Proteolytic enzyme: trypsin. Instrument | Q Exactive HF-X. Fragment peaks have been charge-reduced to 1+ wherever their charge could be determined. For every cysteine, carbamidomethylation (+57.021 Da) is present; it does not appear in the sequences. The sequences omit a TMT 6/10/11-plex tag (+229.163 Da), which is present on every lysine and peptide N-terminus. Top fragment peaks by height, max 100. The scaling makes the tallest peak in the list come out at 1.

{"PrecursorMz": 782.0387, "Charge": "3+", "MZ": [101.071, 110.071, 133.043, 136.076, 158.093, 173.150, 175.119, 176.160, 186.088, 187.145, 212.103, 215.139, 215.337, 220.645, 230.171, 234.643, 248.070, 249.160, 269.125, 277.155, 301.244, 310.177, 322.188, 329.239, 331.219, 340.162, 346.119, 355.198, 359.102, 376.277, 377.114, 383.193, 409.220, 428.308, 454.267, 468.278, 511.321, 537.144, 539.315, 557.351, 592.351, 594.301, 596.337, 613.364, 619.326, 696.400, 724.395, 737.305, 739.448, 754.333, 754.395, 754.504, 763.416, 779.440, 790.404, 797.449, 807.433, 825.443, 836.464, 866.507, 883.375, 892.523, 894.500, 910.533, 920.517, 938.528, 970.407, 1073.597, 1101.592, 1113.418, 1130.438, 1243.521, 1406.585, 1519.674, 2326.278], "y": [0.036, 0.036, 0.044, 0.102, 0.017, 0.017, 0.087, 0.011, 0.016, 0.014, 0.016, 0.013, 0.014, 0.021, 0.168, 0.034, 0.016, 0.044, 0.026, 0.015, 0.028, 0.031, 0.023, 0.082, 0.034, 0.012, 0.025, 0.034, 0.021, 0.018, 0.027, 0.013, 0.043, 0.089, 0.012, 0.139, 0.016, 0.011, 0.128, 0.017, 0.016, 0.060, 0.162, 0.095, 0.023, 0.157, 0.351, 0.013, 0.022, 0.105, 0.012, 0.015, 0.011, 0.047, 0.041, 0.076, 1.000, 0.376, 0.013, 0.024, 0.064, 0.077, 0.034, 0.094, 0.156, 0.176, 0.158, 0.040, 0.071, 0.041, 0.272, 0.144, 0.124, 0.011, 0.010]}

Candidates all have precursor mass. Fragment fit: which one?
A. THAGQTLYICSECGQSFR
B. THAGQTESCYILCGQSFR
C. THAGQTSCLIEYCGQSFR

The peptide is THAGQTLYICSECGQSFR (A).

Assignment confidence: very high, 99%
Peak labels: 175.119 (y1) | 322.188 (y2) | 409.220 (y3) | 594.301 (y5) | 754.333 (y6) | 883.375 (y7) | 970.407 (y8) | 1130.438 (y9) | 1243.521 (y10) | 1406.585 (y11) | 1519.674 (y12) | 331.219 (b1) | 468.278 (b2) | 234.643 (b2 2+) | 539.315 (b3) | 596.337 (b4) | 724.395 (b5) | 825.443 (b6) | 938.528 (b7) | 1101.592 (b8) | 158.093 (y1-NH3) | 737.305 (y6-NH3) | 1113.418 (y9-NH3) | 807.433 (b6-H2O) | 920.517 (b7-H2O) | 511.321 (a3) | 696.400 (a5) | 797.449 (a6) | 910.533 (a7) | 1073.597 (a8) | 186.088 (internal GQ) | 187.145 (internal TL-CO) | 215.139 (internal TL) | 248.070 (internal CS) | 249.160 (internal LY-CO) | 277.155 (internal LY) | 346.119 (internal CGQ) | 359.102 (internal CSE-H2O) | 377.114 (internal CSE) | 537.144 (internal CSEC) | 101.071 (immonium Q) | 110.071 (immonium H) | 133.043 (immonium C(cam)) | 136.076 (immonium Y) | 230.171 (whole tag)